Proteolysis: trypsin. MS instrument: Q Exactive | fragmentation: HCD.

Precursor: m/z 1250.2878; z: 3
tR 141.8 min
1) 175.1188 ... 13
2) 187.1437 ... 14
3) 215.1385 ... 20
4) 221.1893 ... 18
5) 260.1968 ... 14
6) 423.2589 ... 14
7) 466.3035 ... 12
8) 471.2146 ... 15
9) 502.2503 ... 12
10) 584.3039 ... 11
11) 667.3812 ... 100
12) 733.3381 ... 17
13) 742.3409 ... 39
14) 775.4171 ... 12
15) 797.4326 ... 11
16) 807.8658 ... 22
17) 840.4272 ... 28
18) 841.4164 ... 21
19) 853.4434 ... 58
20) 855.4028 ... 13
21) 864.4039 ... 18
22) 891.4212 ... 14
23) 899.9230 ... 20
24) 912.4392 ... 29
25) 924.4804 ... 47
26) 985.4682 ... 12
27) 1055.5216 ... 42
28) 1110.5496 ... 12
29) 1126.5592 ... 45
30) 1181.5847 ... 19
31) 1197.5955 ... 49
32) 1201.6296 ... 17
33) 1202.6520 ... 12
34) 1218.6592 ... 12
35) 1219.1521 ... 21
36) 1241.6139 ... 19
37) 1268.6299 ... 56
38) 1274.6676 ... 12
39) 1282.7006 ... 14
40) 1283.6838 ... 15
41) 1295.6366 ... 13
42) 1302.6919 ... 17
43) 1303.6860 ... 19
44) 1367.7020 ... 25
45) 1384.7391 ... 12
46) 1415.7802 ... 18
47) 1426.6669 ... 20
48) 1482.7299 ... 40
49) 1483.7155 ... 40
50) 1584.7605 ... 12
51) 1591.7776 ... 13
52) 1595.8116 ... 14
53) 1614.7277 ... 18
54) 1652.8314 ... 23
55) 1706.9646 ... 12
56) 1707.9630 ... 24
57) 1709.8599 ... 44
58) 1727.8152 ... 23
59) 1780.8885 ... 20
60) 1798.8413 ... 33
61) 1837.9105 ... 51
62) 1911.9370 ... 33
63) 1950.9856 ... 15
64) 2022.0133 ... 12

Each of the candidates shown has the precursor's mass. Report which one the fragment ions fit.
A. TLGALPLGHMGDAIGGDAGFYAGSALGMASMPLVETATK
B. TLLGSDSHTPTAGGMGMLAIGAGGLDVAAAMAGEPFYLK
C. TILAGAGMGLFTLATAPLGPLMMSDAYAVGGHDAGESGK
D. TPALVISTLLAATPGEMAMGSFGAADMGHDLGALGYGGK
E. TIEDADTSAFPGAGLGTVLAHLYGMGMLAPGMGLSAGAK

B: TLLGSDSHTPTAGGMGMLAIGAGGLDVAAAMAGEPFYLK.

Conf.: confident
Annotated peaks: 667.3812 is y5, 853.4434 is y7, 1268.6299 is y12, 1837.9105 is y19, 1197.5955 is y11, 924.4804 is y8, 1126.5592 is y10, 1709.8599 is y17, 1055.5216 is y9, 1482.7299 is y14, 742.3409 is b16 2+, 1911.9370 is b20, 1798.8413 is b19, 912.4392 is b9, 1367.7020 is y13, 1727.8152 is b18, 1652.8314 is y16, 807.8658 is b17 2+, 215.1385 is b2, 1780.8885 is y18, 1426.6669 is b15, 899.9230 is b19 2+, 1181.5847 is b12, 1614.7277 is b17, 864.4039 is b18 2+, 733.3381 is b16-H2O 2+, 1950.9856 is y20, 260.1968 is y2, 423.2589 is y3, 187.1437 is a2, 1595.8116 is y15, 855.4028 is b18-H2O 2+, 2022.0133 is y21, 1110.5496 is b11